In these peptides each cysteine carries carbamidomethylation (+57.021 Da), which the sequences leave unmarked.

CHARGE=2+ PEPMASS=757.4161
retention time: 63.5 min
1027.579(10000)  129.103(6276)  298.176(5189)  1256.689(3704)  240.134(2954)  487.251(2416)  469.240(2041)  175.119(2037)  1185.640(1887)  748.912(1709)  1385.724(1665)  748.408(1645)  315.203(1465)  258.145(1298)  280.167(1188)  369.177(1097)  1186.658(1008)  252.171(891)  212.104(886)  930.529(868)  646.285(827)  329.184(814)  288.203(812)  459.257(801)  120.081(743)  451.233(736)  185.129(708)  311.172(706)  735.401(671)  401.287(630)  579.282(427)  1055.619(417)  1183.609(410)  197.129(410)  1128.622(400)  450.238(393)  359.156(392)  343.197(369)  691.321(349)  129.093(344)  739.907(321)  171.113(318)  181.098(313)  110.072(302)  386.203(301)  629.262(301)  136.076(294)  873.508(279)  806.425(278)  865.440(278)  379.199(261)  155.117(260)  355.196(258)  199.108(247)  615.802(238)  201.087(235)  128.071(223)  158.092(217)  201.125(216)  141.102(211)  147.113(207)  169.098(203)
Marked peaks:
y1-NH3: 158.092
internal TP-CO: 171.113
y1: 175.119
internal TP-H2O: 181.098
internal TP: 199.108
internal EA: 201.087
b2-H2O: 240.134
b2: 258.145
y2: 288.203
b3-H2O: 311.172
b3: 329.184
internal EAGT: 359.156
b4-NH3: 369.177
b4: 386.203
y3: 401.287
a5: 459.257
b5-H2O: 469.240
b5: 487.251
prec-H2O++: 748.408
prec-NH3++: 748.912
y7: 873.508
y8: 930.529
y9: 1027.579
y10: 1128.622
y11: 1185.640
y12: 1256.689
y13: 1385.724
Ranking: {"KEAGTPGTLEELIR": "very strong"}
Molecular formula: C65H112N18O23
Precursor error: +1.9 ppm
Share of listed intensity explained: 59%
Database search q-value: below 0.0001
Residues whose order the peaks leave open: T8-E11

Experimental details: Biological source: Paracoccus denitrificans PD1222. Sample conditions: strain: PD1222; material: cells; time: mid-exponential phase; extract: SDS lysate, tryptic peptides (SP3). Proteolytic enzyme: trypsin. The mass spectrometer used for acquisition was Q Exactive.